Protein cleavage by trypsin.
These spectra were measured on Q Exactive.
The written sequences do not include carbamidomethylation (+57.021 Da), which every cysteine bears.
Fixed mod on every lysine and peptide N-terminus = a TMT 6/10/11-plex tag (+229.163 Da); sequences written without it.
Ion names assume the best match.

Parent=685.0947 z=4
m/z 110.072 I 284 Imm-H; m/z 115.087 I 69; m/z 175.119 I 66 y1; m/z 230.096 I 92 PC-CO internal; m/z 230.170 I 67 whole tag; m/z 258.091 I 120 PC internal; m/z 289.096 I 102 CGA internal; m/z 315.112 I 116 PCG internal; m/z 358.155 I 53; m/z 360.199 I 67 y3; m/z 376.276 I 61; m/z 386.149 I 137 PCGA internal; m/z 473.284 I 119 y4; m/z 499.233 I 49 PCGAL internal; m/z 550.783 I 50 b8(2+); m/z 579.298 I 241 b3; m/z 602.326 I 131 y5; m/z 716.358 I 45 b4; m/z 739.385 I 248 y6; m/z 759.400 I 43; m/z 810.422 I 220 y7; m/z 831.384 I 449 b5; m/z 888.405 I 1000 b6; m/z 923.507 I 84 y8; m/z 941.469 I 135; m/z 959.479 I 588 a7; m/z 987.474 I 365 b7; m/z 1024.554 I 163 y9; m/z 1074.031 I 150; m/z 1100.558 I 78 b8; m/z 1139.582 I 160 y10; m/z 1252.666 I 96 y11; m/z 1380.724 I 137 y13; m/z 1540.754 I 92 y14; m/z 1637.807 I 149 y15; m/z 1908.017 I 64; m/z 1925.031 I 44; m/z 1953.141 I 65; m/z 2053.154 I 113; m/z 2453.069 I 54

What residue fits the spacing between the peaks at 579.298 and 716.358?
Peak-to-peak difference 137.060; matches histidine (H), residue mass 137.059.

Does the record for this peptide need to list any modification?
No, there is none to report.

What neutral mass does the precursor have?
2736.350 Da [(m/z − 1.00728) × 4].

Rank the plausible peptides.
- GYEHDGVIPCGALDTLAHEIANR, secure, 99%